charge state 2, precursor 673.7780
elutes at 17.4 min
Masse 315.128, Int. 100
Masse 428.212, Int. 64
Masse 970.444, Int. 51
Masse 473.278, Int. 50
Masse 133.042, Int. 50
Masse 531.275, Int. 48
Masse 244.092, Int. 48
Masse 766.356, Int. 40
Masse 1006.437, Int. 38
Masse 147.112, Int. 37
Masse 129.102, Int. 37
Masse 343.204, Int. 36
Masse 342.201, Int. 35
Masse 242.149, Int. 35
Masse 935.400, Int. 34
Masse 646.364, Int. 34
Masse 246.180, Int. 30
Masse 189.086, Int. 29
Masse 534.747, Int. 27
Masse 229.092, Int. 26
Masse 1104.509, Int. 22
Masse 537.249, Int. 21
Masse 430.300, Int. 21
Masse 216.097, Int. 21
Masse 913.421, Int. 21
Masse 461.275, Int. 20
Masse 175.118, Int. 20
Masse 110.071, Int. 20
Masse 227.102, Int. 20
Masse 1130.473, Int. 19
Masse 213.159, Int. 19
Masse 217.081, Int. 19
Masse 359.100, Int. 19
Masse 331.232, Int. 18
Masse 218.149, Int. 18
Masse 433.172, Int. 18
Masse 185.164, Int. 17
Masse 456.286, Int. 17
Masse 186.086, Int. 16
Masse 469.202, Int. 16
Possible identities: {"DTC[+57.0215]GFTQSTSDK": 0.99}
Formula: C53H83N15O24S; Mass error: -3.1 ppm; Bonds covered: 6 of 11; Protein: MAM and LDL-receptor class A domain-containing protein 2-like (LOC116289314, A0A6P8HHH5); Residues: 265-276; Precursor neutral mass: 1345.541 Da
Annotated peaks:
y1 +K 147.112
y5 537.249
y7 +TQ 766.356
y8 +F 913.421
y9 +G 970.444
y10 +C[+57.0215] 1130.473
b2 +DT 217.081
y1-18 129.102
b3-18 359.100
a2 189.086
C(cam) immonium 133.042

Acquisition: Sample origin: Actinia fragacea. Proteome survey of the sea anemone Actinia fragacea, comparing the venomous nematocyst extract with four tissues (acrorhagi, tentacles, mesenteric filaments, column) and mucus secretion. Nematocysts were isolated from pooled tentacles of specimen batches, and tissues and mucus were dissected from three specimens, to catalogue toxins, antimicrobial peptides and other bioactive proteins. Sample conditions: extract: SDT buffer protein extract, trypsin digest. The protease used was trypsin. Measurements were performed with Q Exactive HF as the instrument.